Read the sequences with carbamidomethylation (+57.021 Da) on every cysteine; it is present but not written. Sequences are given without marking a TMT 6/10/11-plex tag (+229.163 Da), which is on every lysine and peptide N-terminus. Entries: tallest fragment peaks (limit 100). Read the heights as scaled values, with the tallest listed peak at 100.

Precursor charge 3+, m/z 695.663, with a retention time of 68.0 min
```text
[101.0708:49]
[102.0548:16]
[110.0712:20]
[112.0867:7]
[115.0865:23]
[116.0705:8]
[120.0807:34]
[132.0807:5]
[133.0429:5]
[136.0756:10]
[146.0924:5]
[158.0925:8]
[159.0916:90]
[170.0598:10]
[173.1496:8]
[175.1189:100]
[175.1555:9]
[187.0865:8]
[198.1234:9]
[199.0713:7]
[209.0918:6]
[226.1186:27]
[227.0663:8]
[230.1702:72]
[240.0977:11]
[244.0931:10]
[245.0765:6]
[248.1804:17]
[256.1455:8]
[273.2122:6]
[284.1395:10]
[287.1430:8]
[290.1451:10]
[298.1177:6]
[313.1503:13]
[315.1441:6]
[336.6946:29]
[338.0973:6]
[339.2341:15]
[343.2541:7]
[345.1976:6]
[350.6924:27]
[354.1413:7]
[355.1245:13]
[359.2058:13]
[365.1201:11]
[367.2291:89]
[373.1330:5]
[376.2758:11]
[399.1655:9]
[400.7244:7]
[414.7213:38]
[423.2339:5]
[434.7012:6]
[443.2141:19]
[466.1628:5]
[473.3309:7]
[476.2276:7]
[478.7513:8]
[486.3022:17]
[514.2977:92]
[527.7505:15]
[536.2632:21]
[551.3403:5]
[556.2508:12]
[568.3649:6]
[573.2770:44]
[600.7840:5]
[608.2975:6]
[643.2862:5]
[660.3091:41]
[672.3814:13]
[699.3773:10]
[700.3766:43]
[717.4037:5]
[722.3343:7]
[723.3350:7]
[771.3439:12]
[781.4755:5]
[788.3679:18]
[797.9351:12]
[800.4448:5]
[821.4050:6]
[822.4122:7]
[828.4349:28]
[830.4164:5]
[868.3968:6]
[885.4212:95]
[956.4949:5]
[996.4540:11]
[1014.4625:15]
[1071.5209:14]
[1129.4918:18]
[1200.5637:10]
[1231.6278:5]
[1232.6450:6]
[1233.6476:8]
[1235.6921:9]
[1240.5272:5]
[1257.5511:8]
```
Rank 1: HFWQQDEPQSPWDR, probability 0.99
Mods: only the fixed ones; Formula: C92[13C]4H130N25[15N]O27; Calculated monoisotopic mass: 2083.9703 Da; Share of listed intensity explained: 78%; Cleavages seen: 13 of 13; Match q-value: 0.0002; Observed mass: 2083.967 Da
Identified fragments: {"175.1189": "y1", "290.1451": "y2", "476.2276": "y3", "573.2770": "y4", "287.1430": "y4^2+", "660.3091": "y5", "788.3679": "y6", "885.4212": "y7", "443.2141": "y7^2+", "1014.4625": "y8", "1129.4918": "y9", "1257.5511": "y10", "367.2291": "b1", "514.2977": "b2", "700.3766": "b3", "350.6924": "b3^2+", "828.4349": "b4", "414.7213": "b4^2+", "956.4949": "b5", "478.7513": "b5^2+", "1071.5209": "b6", "536.2632": "b6^2+", "1200.5637": "b7", "600.7840": "b7^2+", "158.0925": "y1-17", "556.2508": "y4-17", "643.2862": "y5-17", "771.3439": "y6-17", "868.3968": "y7-17", "434.7012": "y7-17^2+", "996.4540": "y8-18", "1240.5272": "y10-17", "527.7505": "b6-17^2+", "339.2341": "a1", "486.3022": "a2", "672.3814": "a3", "800.4448": "a4", "198.1234": "int. PQ-28", "226.1186": "int. PQ", "227.0663": "int. DE-18", "244.0931": "int. QD", "245.0765": "int. DE", "256.1455": "int. PW-28", "284.1395": "int. PW", "313.1503": "int. PQS", "315.1441": "int. WQ", "355.1245": "int. QDE-18", "373.1330": "int. QDE", "399.1655": "int. PWD", "101.0708": "imm Q", "102.0548": "imm E", "110.0712": "imm H", "112.0867": "imm R-17", "120.0807": "imm F", "159.0916": "imm W", "230.1702": "intact tag"}

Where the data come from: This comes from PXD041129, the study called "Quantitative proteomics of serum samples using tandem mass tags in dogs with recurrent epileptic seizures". Sample species: Canis lupus. Recorded for this sample: material: serum. Digestion: trypsin. Spectra were acquired on Q Exactive.